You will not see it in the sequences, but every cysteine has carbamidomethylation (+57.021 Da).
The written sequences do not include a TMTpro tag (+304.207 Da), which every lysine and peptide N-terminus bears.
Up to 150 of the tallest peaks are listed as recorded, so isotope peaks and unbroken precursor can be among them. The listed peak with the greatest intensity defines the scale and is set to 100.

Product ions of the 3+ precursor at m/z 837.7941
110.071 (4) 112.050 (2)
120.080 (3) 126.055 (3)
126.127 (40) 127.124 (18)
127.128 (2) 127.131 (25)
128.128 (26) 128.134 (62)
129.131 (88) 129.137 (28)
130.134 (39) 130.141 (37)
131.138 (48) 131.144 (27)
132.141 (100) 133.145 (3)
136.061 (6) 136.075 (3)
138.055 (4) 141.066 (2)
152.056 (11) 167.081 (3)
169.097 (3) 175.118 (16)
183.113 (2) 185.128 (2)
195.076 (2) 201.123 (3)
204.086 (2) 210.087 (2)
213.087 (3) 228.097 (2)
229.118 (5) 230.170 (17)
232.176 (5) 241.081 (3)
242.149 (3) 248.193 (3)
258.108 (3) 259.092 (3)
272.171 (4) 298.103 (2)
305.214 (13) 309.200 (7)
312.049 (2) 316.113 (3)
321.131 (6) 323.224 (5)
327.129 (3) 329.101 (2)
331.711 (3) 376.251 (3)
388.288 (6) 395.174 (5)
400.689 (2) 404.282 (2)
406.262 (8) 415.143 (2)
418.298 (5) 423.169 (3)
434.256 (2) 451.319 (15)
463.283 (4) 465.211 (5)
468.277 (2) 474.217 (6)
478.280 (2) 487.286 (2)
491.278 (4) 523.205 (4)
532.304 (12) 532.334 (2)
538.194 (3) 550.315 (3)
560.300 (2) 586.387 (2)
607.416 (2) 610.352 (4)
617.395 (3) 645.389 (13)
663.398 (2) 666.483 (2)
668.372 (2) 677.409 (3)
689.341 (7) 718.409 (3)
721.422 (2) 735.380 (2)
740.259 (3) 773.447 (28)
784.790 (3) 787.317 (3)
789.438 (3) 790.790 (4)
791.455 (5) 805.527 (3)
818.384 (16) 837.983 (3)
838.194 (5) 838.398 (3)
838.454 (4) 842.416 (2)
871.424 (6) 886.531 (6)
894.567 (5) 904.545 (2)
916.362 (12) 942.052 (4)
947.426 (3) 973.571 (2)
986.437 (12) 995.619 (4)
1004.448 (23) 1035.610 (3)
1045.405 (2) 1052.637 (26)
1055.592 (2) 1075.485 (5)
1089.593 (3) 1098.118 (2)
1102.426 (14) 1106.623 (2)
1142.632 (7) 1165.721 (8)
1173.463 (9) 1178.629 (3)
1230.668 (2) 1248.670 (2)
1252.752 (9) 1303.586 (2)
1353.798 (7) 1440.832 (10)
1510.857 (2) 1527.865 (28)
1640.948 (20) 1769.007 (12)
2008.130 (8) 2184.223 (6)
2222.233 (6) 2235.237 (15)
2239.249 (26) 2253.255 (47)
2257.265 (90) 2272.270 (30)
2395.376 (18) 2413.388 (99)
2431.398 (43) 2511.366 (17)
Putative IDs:
* TGS[Phospho]LQLSSTSIGTSSLKR: 99%
Modifications: phosphorylation on S3 | Mass error: +0.1 ppm | Cleavages seen: 14 of 17 | Source protein: Cordon-bleu protein-like 1 (Cobll1, Q3UMF0) | Position in protein: 382-399 | Species: Mus musculus | Observed mass: 2510.360 Da | Residues whose order the peaks leave open: S3-L4, S14-L16
Interpreted peaks: 126.127 [reporter]; 127.124 [reporter]; 127.128 [reporter]; 127.131 [reporter]; 128.128 [reporter]; 128.134 [reporter]; 129.131 [reporter]; 129.137 [reporter]; 130.134 [reporter]; 130.141 [reporter]; 131.138 [reporter]; 131.144 [reporter]; 132.141 [reporter]; 133.145 [reporter]; 175.118 [y1+]; 305.214 [cleaved tag]; 406.262 [b1+]; 463.283 [b2+]; 532.304 [b3-H3PO4+]; 607.416 [y2+]; 645.389 [b4-H3PO4+]; 677.409 [y10++]; 773.447 [b5-H3PO4+]; 871.424 [b5+]; 886.531 [b6-H3PO4+]; 894.567 [y5+]; 973.571 [b7-H3PO4+]; 995.619 [y6+]; 1035.610 [y7-NH3+]; 1052.637 [y7+]; 1165.721 [y8+]; 1248.670 [b10-H3PO4+]; 1252.752 [y9+]; 1353.798 [y10+]; 1440.832 [y11+]; 1527.865 [y12+]; 1640.948 [y13+]; 1769.007 [y14+]; 2008.130 [y17-H3PO4+]; 2511.366 [precursor+]

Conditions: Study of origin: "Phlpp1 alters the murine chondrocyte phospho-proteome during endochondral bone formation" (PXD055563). Organism: Mus musculus. Experimental condition: material: chondrocytes; extract: phosphopeptide enriched (Fe-NTA); fraction: 07. Proteins were digested with trypsin. Instrument used: Orbitrap Fusion Lumos.